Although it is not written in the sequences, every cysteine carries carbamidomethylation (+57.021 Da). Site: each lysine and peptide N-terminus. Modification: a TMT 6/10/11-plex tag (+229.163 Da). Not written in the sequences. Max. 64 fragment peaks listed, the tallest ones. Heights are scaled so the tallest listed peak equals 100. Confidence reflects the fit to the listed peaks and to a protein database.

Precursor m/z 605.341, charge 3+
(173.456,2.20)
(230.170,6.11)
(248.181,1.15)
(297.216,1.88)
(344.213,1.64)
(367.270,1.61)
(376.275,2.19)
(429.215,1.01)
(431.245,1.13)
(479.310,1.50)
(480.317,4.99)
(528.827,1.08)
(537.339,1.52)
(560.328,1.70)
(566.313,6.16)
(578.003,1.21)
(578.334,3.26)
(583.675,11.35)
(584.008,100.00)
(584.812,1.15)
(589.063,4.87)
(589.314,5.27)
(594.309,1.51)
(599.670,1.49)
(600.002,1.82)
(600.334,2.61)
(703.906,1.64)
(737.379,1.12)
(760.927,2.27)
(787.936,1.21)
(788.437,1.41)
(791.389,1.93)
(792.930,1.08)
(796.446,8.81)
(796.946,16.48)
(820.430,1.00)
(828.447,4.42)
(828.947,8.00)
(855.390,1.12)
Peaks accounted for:
y1 376.275
y2++ 367.270
y4++ 480.317
y5++ 537.339
b1 344.213
b2 431.245
b3 594.309
b5 855.390
y5-NH3++ 528.827
b5-CH4SO 791.389
a3 566.313
parent-CH4SO+++ 584.008
parent-NH3+++ 599.670
tag ion 230.170
parent-NH3+++ M+1 600.002
parent-NH3+++ M+2 600.334
Possible peptides:
  NSYM(+15.99)NPEKK (probable)
Elemental formula: C71[13C]12H135N16[15N]3O23S
Theoretical neutral mass: 1813.0013 Da
Matched intensity: 62%
Cleavages seen: 7 of 8
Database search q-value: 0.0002
Taxon: Homo sapiens
Observed mass: 1813.001 Da

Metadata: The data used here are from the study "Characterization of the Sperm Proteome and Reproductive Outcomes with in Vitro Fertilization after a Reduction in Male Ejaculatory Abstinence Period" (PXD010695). The sample is from Homo sapiens. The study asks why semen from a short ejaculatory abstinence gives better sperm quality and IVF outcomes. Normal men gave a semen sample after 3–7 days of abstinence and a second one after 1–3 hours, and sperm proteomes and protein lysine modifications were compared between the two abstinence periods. The sample: material: sperm from semen; clinical group: normal. Proteins were cut into peptides with trypsin. These are HCD spectra acquired on Orbitrap Fusion.